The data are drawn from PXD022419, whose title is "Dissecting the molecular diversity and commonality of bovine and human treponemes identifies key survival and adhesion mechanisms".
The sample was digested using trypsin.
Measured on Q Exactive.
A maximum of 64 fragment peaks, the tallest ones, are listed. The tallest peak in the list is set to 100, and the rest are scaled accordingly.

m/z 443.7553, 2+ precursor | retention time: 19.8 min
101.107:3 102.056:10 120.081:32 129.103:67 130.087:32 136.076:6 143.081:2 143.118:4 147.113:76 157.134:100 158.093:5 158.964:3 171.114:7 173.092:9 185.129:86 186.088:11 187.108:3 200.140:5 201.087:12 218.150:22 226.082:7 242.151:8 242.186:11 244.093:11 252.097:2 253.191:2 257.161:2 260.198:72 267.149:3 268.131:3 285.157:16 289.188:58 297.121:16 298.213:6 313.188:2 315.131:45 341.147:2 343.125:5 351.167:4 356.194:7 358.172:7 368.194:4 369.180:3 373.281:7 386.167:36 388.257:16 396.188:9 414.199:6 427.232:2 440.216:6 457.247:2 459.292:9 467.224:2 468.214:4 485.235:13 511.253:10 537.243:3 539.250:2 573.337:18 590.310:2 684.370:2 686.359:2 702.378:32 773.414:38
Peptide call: IAENAVAAK
Estimated probability: 0.99
Modifications: none
Chemical formula: C38H67N11O13
Error: +4.6 ppm
Intensity explained: 77%
Backbone bonds with an ion: 8 of 8
Source protein: Helix-turn-helix domain-containing protein (FUT82_01315, A0AAE6IRB6)
Position in protein: 93-101
Order not fixed by the main ion series: none
Peak identities:
101.107 3 K immonium
102.056 10 E immonium
120.081 32 ?
129.103 67 y1-H2O
130.087 32 y1-NH3
136.076 6 ?
143.081 2 internal AA
143.118 4 internal AV-CO
147.113 76 y1
157.134 100 a2
158.093 5 internal NA-CO
158.964 3 ?
171.114 7 internal AV
173.092 9 internal AE-CO
185.129 86 b2
186.088 11 internal NA
187.108 3 ?
200.140 5 y2-H2O
201.087 12 internal AE
218.150 22 y2
226.082 7 internal EN-H2O
242.151 8 internal AVA
242.186 11 ?
244.093 11 internal EN
252.097 2 ?
253.191 2 ?
257.161 2 ?
260.198 72 ?
267.149 3 ?
268.131 3 ?
285.157 16 internal NAV
289.188 58 y3
297.121 16 internal AEN-H2O
298.213 6 ?
313.188 2 internal AVAA
315.131 45 internal AEN
341.147 2 ?
343.125 5 ?
351.167 4 ?
356.194 7 internal NAVA
358.172 7 ?
368.194 4 ?
369.180 3 ?
373.281 7 ?
386.167 36 internal AENA
388.257 16 y4
396.188 9 ?
414.199 6 internal ENAV
427.232 2 ?
440.216 6 ?
457.247 2 ?
459.292 9 y5
467.224 2 ?
468.214 4 ?
485.235 13 ?
511.253 10 ?
537.243 3 ?
539.250 2 ?
573.337 18 y6
590.310 2 ?
684.370 2 y7-H2O
686.359 2 ?
702.378 32 y7
773.414 38 y8